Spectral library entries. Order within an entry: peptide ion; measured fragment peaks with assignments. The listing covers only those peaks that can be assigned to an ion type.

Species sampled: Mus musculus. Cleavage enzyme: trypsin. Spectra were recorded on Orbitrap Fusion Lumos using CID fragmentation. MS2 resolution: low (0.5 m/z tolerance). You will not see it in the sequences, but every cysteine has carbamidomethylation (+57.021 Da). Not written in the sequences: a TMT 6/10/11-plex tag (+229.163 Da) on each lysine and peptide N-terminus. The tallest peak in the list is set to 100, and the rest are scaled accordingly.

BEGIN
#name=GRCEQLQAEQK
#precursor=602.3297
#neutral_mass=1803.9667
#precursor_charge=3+
1) 366.8 / 27 "b(4)++"
2) 376.3 / 53 "y(1)"
3) 430.9 / 26 "b(5)++"
4) 473.3 / 15 "y(6)++"
5) 487.4 / 51 "b(6)++ or y(2)-NH3"
6) 504.4 / 41 "y(2)"
7) 537.4 / 24 "y(7)++"
8) 551.5 / 100 "b(7)++"
9) 596.6 / 65 "parent-H2O+++"
10) 633.5 / 40 "y(3)"
11) 651.6 / 65 "b(9)++"
12) 704.5 / 66 "y(4)"
13) 705.5 / 16 "y(4) iso1"
14) 715.6 / 28 "b(10)++"
15) 832.5 / 17 "y(5)"
16) 843.5 / 16 "b(5)-NH3"
END
Chance of being right: 99%